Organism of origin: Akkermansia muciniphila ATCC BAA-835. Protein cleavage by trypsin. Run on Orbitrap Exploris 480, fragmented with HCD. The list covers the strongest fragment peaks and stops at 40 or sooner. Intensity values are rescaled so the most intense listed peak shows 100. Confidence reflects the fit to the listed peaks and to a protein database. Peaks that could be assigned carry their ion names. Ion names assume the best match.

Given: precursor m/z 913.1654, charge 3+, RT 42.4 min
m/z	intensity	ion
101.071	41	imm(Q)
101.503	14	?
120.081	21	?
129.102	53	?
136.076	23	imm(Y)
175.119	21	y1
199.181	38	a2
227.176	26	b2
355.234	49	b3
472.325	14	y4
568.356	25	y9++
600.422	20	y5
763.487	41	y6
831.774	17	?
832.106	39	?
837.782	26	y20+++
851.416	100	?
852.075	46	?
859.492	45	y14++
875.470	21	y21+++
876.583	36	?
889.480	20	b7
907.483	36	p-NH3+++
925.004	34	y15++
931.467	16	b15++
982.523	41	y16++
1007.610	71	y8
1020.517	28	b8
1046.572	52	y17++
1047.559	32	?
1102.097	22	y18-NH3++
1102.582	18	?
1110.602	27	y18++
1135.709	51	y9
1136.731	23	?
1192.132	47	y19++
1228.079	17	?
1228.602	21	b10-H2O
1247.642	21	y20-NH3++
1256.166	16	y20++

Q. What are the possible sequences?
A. LLQYQKDMPEENIKMLYKLLAR
How sure: near certain
Not ruled out: none close